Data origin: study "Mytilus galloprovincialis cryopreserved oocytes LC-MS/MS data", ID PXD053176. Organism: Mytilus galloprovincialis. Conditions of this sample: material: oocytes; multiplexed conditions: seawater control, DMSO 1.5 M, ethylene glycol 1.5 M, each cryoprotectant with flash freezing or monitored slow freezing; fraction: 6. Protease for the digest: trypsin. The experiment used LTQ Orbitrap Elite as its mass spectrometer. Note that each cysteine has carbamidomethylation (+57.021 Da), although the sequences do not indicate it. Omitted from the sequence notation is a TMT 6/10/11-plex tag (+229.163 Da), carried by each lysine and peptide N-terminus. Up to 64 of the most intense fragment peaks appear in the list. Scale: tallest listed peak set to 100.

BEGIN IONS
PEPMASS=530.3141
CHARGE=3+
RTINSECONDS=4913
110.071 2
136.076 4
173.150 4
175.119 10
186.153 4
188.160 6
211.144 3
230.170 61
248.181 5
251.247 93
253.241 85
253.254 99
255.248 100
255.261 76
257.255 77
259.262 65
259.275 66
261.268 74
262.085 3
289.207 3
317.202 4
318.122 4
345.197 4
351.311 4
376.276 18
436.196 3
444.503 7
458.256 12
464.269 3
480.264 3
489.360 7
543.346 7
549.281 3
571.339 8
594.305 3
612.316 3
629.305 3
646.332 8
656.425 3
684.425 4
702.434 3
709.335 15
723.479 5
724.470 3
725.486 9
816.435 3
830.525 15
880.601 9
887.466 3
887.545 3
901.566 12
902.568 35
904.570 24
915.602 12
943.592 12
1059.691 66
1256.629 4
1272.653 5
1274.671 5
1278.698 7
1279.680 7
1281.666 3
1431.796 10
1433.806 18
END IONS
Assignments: 175.119 is y1 | 230.170 is intact tag | 317.202 is a1 | 318.122 is y2-NH3 | 345.197 is b1 | 436.196 is y3 | 549.281 is y4 | 629.305 is y5-NH3 | 646.332 is y5 | 816.435 is y7 | 887.466 is y8 | 915.602 is a5 | 943.592 is b5
Top candidate: DKAGLPLTCR
Estimated confidence: high, 90%
Modified residues: only the fixed ones
Theoretical neutral mass: 1587.9172 Da
Mass error: +2.0 ppm
Source protein: Peroxiredoxin 6, 1-Cys peroxiredoxin (MGAL_10B004040, A0A8B6FA66)
Residues: 127-136
Organism: Mytilus galloprovincialis
Neutral mass: 1587.920 Da